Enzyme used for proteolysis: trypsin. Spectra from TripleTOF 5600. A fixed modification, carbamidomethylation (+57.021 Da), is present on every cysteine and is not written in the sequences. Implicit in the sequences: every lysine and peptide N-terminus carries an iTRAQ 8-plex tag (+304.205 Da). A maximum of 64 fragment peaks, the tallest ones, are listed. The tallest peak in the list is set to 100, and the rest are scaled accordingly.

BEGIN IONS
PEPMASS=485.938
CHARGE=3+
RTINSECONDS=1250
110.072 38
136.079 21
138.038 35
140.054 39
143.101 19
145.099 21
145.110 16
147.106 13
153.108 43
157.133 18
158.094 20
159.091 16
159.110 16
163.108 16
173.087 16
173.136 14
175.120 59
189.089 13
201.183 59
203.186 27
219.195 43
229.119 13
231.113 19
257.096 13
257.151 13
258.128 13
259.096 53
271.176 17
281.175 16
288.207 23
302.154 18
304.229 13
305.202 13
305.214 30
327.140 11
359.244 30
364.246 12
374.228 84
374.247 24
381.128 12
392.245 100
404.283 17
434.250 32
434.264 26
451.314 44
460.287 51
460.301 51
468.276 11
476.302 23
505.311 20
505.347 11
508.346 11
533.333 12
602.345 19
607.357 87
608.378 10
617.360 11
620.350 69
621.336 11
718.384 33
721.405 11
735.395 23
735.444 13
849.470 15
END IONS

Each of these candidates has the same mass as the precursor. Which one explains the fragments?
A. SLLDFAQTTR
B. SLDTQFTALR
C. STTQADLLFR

Selected: B, SLDTQFTALR. How many b and y ions match? 2 for A, 9 for B and 2 for C.

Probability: 0.99
Peak annotations:
  392.245 b1
  607.357 y5
  620.350 b3
  175.120 y1
  460.287 y4
  718.384 y6-NH3
  359.244 y3
  305.214 tag ion
  288.207 y2
  158.094 y1-NH3
  602.345 b3-H2O
  271.176 y2-NH3
  849.470 b5
  364.246 a1
  721.405 b4